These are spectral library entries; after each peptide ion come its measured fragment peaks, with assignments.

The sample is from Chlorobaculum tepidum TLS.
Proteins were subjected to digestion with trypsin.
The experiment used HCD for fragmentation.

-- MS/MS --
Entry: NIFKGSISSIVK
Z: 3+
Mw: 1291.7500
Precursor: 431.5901
| Product m/z | height | Ion |
| ----- | ----- | ----- |
| 183.113 | 0.229 | internal SI-H2O |
| 187.144 | 0.099 |  |
| 200.139 | 1.000 | a2+ |
| 201.123 | 0.134 | internal SI |
| 208.953 | 0.100 |  |
| 217.134 | 0.142 |  |
| 228.171 | 0.107 | y2-H2O+ |
| 231.113 | 0.094 |  |
| 231.149 | 0.133 |  |
| 240.134 | 0.122 | internal GSI-H2O |
| 246.181 | 0.596 | y2+ |
| 247.108 | 0.085 |  |
| 258.145 | 0.188 | internal GSI |
| 258.159 | 0.103 |  |
| 270.144 | 0.254 | internal SIS-H2O |
| 275.102 | 0.119 |  |
| 276.155 | 0.168 |  |
| 276.171 | 0.130 | internal FK |
| 284.123 | 0.115 |  |
| 288.155 | 0.230 | internal SIS |
| 306.160 | 0.182 |  |
| 341.150 | 0.127 |  |
| 345.976 | 0.109 |  |
| 349.697 | 0.095 |  |
| 350.194 | 0.108 |  |
| 359.265 | 0.143 | y3+ |
| 360.029 | 0.092 |  |
| 361.027 | 0.199 |  |
| 362.027 | 0.598 |  |
| 388.188 | 0.096 |  |
| 446.297 | 0.321 | y4+ |
| 459.785 | 0.174 | y9++ |
| 484.252 | 0.086 |  |
| 515.318 | 0.087 | y5-H2O+ |
| 533.329 | 0.692 | y5+ |
| 543.292 | 0.126 | b5-NH3+ |
| 602.326 | 0.102 |  |
| 663.335 | 0.364 |  |
| 732.393 | 0.180 |  |
| 790.467 | 0.599 | y8+ |
Chance of being right: 0.99